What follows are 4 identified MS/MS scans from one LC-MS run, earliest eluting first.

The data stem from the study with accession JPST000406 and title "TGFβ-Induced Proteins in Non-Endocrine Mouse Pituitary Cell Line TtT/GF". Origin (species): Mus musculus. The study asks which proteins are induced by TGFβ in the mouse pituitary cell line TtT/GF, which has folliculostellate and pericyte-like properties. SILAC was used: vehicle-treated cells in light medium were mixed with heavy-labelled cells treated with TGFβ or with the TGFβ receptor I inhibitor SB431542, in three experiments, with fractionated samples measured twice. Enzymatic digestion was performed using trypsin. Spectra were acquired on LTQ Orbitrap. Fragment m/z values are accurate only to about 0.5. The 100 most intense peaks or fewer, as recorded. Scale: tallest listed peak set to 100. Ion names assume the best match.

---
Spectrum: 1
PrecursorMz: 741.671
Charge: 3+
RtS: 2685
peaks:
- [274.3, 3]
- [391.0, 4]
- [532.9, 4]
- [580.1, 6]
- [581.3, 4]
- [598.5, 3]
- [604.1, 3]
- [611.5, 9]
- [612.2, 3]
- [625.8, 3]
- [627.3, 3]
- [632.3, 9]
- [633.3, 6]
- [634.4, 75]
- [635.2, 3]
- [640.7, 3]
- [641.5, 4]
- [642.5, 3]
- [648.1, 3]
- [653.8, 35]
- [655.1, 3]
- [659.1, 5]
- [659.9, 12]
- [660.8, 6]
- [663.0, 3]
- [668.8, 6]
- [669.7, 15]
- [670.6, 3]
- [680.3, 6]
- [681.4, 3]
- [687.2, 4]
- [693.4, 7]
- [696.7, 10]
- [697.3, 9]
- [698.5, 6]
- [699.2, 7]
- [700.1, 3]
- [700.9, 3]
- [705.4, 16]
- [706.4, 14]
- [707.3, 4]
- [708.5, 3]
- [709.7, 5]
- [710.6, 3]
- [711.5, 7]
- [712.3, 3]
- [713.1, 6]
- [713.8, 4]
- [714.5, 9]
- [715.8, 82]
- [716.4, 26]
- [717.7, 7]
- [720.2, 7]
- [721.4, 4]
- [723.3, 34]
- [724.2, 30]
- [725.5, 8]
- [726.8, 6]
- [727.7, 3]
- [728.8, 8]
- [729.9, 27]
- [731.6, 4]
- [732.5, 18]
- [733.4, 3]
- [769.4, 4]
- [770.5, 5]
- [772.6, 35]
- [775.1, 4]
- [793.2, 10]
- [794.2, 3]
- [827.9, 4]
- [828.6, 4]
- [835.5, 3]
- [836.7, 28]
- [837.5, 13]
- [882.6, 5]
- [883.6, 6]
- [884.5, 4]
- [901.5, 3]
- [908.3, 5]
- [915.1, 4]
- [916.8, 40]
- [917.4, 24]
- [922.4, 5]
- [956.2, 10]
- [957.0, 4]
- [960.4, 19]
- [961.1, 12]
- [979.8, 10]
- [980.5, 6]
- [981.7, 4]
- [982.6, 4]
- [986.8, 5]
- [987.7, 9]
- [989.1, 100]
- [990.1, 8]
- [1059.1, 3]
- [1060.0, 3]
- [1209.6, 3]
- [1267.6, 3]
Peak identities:
1267.6  y11
634.4  y11²⁺
715.8  y12²⁺ +Y
772.6  y13²⁺ +I
836.7  y14²⁺ +E
916.8  y15²⁺ +C[Carbamidomethyl]
960.4  y16²⁺ +S
989.1  y17²⁺ +G
659.9  y17³⁺
680.3  b6
793.2  b7 +I
956.2  b8 +Y
681.4  b6 isotope
794.2  b7 isotope
957.0  b8 isotope
Leading candidate: DMGSC[Carbamidomethyl]EIYPQTIQHNPNGR[Label:13C(6)], high, 99%
Modified residues: carbamidomethylation on C5 and a heavy SILAC label on R19
Calculated monoisotopic mass: 2221.9940 Da

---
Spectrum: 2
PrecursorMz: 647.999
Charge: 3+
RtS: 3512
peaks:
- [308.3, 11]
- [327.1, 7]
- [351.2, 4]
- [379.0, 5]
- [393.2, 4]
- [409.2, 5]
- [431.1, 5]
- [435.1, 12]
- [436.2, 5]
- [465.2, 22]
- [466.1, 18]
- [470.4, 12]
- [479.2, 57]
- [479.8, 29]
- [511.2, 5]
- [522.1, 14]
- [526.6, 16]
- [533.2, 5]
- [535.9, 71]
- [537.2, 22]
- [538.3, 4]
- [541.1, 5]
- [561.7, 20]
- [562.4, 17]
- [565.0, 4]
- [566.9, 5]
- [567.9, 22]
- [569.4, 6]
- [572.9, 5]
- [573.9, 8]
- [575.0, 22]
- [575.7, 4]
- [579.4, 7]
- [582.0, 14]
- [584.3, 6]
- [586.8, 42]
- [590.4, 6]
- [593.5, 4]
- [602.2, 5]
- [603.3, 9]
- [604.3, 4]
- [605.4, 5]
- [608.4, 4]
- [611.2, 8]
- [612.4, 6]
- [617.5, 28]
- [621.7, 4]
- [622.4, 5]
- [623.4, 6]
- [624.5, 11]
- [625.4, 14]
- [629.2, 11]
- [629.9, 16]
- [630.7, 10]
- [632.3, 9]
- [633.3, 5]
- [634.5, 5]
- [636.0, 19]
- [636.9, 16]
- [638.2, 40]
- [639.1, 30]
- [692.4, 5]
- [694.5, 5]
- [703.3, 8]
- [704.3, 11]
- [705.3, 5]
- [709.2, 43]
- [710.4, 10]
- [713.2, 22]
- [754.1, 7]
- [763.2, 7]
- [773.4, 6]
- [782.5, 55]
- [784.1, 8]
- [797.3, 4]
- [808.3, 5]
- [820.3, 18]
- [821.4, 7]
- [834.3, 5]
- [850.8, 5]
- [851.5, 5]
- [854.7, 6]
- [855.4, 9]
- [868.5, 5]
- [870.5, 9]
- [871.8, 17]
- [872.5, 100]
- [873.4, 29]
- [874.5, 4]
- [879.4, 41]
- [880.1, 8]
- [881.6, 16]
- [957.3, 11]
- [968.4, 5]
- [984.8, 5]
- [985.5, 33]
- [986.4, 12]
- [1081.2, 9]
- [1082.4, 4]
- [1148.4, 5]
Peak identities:
537.2  y4
709.2  y6 +GD
985.5  y8 +IY
561.7  y9²⁺ +H
704.3  y12²⁺ +DLG
782.5  y14²⁺ +GV
522.1  y14³⁺
850.8  y15²⁺ +H
879.4  y16²⁺ +G
586.8  y16³⁺
624.5  y17³⁺ +L
379.0  b4
763.2  b8
820.3  b9 +G
957.3  b10 +H
479.2  b10²⁺
535.9  b11²⁺ +I
617.5  b12²⁺ +Y
703.3  b14²⁺ +GD
881.6  b17²⁺ +NLE
968.4  y8-NH3
870.5  y16-H2O²⁺
872.5  y7 or b17-H2O²⁺
538.3  y4 isotope
710.4  y6 isotope
821.4  b9 isotope
986.4  y8 isotope
Leading candidate: ALGHGVDLGHIYGDNLER[Label:13C(6)], high, 99%
Modified residues: a heavy SILAC label on R18
Calculated monoisotopic mass: 1940.9800 Da

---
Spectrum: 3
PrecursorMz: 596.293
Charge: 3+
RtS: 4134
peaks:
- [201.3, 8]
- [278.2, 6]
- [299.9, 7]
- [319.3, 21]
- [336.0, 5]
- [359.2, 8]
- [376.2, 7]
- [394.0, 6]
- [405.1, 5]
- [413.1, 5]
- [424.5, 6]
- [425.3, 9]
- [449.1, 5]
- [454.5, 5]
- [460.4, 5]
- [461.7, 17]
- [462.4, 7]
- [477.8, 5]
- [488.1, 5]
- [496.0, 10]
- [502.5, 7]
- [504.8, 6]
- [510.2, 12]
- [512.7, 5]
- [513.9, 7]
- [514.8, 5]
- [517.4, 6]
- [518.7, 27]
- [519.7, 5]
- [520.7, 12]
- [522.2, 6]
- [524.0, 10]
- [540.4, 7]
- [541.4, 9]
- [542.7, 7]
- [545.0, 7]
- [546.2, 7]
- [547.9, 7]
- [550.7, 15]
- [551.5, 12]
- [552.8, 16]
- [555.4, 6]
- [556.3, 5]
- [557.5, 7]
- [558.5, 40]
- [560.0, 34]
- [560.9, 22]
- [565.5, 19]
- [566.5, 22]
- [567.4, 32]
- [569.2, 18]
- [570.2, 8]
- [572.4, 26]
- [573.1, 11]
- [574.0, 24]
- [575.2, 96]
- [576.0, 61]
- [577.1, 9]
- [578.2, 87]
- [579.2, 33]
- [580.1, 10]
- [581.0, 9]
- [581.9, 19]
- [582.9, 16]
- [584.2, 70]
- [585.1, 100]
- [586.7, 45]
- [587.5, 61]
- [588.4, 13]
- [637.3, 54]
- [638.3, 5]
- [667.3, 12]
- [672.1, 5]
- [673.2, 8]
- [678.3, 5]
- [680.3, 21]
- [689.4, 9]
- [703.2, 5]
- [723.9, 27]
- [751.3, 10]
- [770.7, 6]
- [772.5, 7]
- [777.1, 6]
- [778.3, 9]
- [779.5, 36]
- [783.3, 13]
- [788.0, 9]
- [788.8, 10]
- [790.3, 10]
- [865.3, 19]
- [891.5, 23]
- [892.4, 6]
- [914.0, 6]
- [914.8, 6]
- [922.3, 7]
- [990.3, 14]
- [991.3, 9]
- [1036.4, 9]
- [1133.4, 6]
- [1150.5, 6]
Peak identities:
425.3  y3 +IMR[Label:13C(6)]
540.4  y4 +D
637.3  y5 +P
319.3  y5²⁺
751.3  y6 +N
865.3  y7 +N
555.4  y9²⁺ +ML
667.3  y11²⁺ +SH
723.9  y12²⁺ +I
788.8  y13²⁺ +E
558.5  y14³⁺ +P
541.4  b5
678.3  b6 +H
461.7  b8²⁺ +ML
1036.4  b9 +N
518.7  b9²⁺
1150.5  b10 +N
638.3  y5 isotope
Leading candidate: NPEISHMLNNPDIMR[Label:13C(6)], high, 99%
Modified residues: a heavy SILAC label on R15
Calculated monoisotopic mass: 1785.8598 Da

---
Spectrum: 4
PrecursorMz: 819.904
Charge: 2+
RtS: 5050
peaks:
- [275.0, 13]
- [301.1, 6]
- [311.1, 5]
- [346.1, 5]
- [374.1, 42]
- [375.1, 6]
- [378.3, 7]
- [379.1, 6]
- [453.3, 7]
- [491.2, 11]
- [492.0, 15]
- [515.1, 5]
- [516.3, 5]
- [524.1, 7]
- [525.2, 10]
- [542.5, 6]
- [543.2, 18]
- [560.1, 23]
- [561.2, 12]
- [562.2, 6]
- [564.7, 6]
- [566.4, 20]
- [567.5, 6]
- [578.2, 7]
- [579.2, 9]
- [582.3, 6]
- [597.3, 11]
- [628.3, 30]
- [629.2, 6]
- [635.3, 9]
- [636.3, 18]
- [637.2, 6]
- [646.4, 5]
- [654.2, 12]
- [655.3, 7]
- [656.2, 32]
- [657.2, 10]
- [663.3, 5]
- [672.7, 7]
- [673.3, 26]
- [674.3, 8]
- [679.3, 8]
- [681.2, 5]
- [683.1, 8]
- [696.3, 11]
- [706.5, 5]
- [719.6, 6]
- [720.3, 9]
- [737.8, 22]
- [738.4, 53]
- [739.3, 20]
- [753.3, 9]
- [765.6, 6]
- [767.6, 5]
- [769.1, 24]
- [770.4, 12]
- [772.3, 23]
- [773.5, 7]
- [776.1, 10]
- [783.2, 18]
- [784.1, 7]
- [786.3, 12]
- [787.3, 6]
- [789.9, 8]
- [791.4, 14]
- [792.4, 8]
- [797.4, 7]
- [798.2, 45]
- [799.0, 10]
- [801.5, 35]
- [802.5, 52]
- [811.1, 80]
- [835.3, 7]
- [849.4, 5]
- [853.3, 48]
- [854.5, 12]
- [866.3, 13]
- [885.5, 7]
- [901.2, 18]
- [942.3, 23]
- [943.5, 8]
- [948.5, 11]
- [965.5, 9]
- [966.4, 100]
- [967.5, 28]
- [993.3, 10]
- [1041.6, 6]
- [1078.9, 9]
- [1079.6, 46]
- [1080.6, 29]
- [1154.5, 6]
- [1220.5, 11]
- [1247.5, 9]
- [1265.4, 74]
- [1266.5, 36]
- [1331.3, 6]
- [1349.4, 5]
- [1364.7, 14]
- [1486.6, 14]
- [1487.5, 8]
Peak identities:
453.3  y3 +YHK[Label:13C(6)]
566.4  y4 +L
681.2  y5 +D
738.4  y6 +G
853.3  y7 +D
966.4  y8 +L
1079.6  y9 +I
1265.4  y10 +W
1364.7  y11 +V
275.0  b2 +C[Carbamidomethyl]N
374.1  b3 +V
560.1  b4 +W
673.3  b5 +I
786.3  b6 +L
1486.6  b12
663.3  y5-H2O
835.3  y7-H2O
948.5  y8-H2O
543.2  b4-NH3
656.2  b5-NH3
346.1  a3
811.1  p-H2O²⁺
375.1  b3 isotope
567.5  y4 isotope
657.2  b5-NH3 isotope
674.3  b5 isotope
739.3  y6 isotope
787.3  b6 isotope
854.5  y7 isotope
967.5  y8 isotope
1080.6  y9 isotope
1266.5  y10 isotope
1487.5  b12 isotope
Leading candidate: C[Carbamidomethyl]NVWILDGDLYHK[Label:13C(6)], high, 99%
Modified residues: carbamidomethylation on C1 and a heavy SILAC label on K13
Calculated monoisotopic mass: 1637.7967 Da